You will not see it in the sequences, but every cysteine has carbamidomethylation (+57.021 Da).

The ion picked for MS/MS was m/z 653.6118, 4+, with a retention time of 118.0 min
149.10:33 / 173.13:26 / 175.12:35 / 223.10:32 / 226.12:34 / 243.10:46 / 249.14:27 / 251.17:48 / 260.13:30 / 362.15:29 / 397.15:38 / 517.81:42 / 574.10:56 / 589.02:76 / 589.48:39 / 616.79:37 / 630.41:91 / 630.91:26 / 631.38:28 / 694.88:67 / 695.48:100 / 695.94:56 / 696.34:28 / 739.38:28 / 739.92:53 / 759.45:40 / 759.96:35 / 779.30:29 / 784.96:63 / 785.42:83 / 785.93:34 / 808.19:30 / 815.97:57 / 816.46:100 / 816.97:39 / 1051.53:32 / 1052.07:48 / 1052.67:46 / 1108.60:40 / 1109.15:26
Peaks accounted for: 175.12 y1 | 630.41 y10++ | 694.88 y11++ | 816.46 y13++ | 1052.07 y17++ | 1108.60 y18++ | 784.96 y19+++ | 260.13 b2 | 397.15 b3 | 739.38 y18+++ or a6
Peptide: MQHLEQTLNKELISQFLLNRR
Est. probability: 0.90
Modified residues: none; Calculated monoisotopic mass: 2610.4064 Da; Mass error: +4.5 ppm; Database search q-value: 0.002; Protein: Alpha-1-antitrypsin 1-4 (Serpina1d, Q00897); Residues: 278-298

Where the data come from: Source organism: Mus musculus. Digest: trypsin. Fragments were measured at unit resolution, so match them within 0.5 m/z.